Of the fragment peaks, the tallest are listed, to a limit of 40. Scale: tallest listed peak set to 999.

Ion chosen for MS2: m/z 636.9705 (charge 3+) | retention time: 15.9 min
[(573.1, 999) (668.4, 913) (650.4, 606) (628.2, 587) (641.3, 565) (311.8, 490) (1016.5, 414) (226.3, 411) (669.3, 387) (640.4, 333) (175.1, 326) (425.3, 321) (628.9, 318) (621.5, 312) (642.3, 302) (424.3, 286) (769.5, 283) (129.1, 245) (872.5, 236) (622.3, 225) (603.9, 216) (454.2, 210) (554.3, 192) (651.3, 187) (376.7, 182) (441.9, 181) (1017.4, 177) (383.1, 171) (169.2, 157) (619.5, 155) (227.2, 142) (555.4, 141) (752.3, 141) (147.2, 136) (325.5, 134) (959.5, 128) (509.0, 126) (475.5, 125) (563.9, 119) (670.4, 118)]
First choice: EDARPVPQGSCQSELHR
Estimated probability: 0.99
Molecular formula: C77H125N27O28S
Monoisotopic mass: 1907.8908 Da
Precursor error: -0.6 ppm
Matched intensity: 59%
Ion assignments:
y10++ 573.1
b6 668.4
b6-H2O 650.4
y5 641.3
y9 1016.5
b6 isotope 669.3
a6 640.4
y1 175.1
y3 425.3
y11++ 621.5
y5 isotope 642.3
y6 769.5
y7 872.5
b4-H2O 454.2
y4 554.3
y9 isotope 1017.4
y8 959.5
y9++ 509.0
y10-H2O++ 563.9

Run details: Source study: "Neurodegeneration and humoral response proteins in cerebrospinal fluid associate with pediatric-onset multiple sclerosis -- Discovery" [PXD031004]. Organism of origin: Homo sapiens. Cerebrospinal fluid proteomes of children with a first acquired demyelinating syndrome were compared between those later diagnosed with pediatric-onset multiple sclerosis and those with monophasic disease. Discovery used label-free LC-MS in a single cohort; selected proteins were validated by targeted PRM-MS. The sample: material: cerebrospinal fluid; time: first demyelinating attack. enzyme=trypsin. Spectra from Orbitrap Fusion. Low-resolution MS/MS; allow 0.5 m/z on fragment masses.